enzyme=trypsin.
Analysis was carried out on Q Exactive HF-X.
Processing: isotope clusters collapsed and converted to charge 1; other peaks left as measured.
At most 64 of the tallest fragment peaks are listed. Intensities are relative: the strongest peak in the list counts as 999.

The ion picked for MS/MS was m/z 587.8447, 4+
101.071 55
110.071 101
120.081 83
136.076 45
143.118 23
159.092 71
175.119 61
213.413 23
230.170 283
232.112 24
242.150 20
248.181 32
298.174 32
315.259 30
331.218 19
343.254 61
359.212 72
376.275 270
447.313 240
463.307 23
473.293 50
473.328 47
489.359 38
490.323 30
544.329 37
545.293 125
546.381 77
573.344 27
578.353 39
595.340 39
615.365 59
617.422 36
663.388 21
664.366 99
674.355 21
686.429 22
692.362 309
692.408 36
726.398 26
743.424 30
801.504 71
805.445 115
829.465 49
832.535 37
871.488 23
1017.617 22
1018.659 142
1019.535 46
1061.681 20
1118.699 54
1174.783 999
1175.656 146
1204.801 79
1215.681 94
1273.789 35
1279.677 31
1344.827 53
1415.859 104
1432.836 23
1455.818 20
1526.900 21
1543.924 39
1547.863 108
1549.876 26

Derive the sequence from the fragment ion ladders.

Taking the precursor at m/z 587.8447 with its charge of 4+, we get a neutral mass of 2347.350 Da.

y ions in order from the C-terminus, measured from water plus a proton (19.018):
y1 376.275: +357.257 = K(+229.16)
y2 447.313: +71.038 = A
y3 546.381: +99.068 = V
y4 617.422: +71.041 = A
y6 801.504: +184.082 = perhaps P + S (order unknown)
y8 1273.789: +472.285 = perhaps D + K(+229.16) (order unknown)
y9 1344.827: +71.038 = A
y10 1415.859: +71.032 = A
y11 1543.924: +128.065 = Q
Taking the last y ion from MH+ leaves 804.43 = unidentified residues

Reading the b ions from the N-terminus, with a proton (1.007) as the start:
b1 359.212: +358.205 = E with the terminal +229.16
b2 545.293: +186.081 = W
b3 692.362: +147.069 = F
b4 805.445: +113.083 = L/I
b(n) 1432.836: +627.391 = unidentified residues
b(n) 1547.863: +115.027 = D

Across the two ladders, b 1432.836 to the complement of y 1273.789: 357.26 = K(+229.16)

Partial sequence: (tmt)-EWFLQAAK(tmt)D<gap 184.082>AVAK(tmt). L = Leu or Ile.

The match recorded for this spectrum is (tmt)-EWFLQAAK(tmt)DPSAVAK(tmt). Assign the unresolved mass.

184.082 Da is PS, whose residues add up to 184.085.
Whole peptide: calculated 2347.351 Da, measured 2347.350.

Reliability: secure
Explained peaks:
imm(Q): 101.071
imm(F): 120.081
imm(W): 159.092
whole tag: 230.170
internal AVA: 242.150
a1: 331.218
b1: 359.212
y1: 376.275
y2: 447.313
internal AK(tmt)D: 544.329
b2: 545.293
y3: 546.381
internal AAK(tmt)D: 615.365
y4: 617.422
a3: 664.366
b3-H2O: 674.355
b3: 692.362
y6: 801.504
b4: 805.445
y8: 1273.789
y9: 1344.827
y10: 1415.859
b8: 1432.836
y11-NH3: 1526.900
y11: 1543.924
b9: 1547.863